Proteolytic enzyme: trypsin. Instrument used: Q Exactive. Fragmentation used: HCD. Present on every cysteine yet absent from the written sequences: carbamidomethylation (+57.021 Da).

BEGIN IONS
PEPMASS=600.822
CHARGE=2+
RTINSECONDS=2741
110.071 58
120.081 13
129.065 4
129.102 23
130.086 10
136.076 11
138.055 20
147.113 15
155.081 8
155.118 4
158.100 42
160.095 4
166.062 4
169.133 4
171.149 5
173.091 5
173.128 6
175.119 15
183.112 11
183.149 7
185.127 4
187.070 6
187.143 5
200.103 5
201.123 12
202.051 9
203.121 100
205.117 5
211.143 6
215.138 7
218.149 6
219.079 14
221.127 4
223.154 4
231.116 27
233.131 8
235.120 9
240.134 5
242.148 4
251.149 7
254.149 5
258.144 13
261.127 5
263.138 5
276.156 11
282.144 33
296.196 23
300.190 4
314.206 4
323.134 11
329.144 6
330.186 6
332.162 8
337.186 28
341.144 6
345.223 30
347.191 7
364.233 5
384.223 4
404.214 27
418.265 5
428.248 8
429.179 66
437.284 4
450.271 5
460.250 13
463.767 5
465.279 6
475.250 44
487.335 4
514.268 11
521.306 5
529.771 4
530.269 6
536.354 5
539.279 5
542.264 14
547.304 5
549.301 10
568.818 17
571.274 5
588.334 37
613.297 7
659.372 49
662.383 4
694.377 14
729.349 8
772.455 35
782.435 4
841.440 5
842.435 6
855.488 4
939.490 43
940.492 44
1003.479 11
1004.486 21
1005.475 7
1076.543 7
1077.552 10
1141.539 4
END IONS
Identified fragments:
147.113 → y(1)+ +K
276.156 → y(2)+ +E
347.191 → y(3)+ +A
404.214 → y(4)+ +G
475.250 → y(5)+ +A
588.334 → y(6)+ +I
659.372 → y(7)+ +A
330.186 → y(7)++
772.455 → y(8)+ +L
460.250 → y(9)++ +M[+15.9949]
282.144 → b(3)+ +[-17.0265]-QVA
429.179 → b(4)+ +M[+15.9949]
542.264 → b(5)+ +L
613.297 → b(6)+ +A
129.102 → y(1)-H2O+
130.086 → y(1)-NH3+
258.144 → y(2)-H2O+
855.488 → y(9)-CH4SO+
428.248 → y(9)-CH4SO++
549.301 → b(6)-CH4SO+
662.383 → b(7)-CH4SO+
183.112 → a(2)+
254.149 → a(3)+
514.268 → a(5)+
568.818 → prec-CH4SO++
200.103 → AGA internal
242.148 → IAG internal
329.144 → AGAE internal
332.162 → AM[+15.9949]L internal
Assignment: [-17.0265]-QVAM[+15.9949]LAIAGAEK
Posterior probability: 0.99
Runners-up: n/a
Calculated monoisotopic mass: 1199.6220 Da; Observed mass: 1199.629 Da; Order not shown by the fragments: Q1-A3